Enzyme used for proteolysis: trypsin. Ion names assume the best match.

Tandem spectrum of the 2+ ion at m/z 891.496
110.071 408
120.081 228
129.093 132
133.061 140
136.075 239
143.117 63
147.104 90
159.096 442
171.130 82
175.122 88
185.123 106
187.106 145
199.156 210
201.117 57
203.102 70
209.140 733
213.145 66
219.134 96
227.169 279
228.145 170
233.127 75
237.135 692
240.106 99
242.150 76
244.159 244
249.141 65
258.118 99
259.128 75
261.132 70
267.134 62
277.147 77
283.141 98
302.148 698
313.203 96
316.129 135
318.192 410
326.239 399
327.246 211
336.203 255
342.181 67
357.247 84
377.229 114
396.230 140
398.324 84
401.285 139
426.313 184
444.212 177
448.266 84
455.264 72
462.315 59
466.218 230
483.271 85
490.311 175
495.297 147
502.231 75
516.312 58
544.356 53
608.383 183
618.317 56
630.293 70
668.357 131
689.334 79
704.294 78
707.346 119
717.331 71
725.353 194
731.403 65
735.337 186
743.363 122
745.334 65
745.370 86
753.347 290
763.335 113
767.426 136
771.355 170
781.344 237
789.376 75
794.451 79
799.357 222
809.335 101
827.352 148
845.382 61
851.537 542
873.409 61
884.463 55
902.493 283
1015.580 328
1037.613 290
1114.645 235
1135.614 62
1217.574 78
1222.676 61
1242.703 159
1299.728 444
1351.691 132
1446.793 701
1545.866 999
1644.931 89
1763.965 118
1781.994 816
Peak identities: 175.122 is y1 +R | 401.285 is y3 +LI | 516.312 is y4 +D | 902.493 is y8 | 1015.580 is y9 +I | 1114.645 is y10 +V | 1242.703 is y11 +Q | 1299.728 is y12 +G | 1446.793 is y13 +F | 1545.866 is y14 +V | 1644.931 is y15 +V | 237.135 is b2 +HV | 336.203 is b3 +V | 483.271 is b4 +F | 668.357 is b6 +GQ | 767.426 is b7 +V | 318.192 is b3-H2O | 209.140 is a2 | 1781.994 is precursor | 110.071 is imm. H | 120.081 is imm. F
What it could be:
1) HVVFGQVISGLEDLIR | almost certain, 99%
Mods: none | Molecular formula: C81H132N22O23 | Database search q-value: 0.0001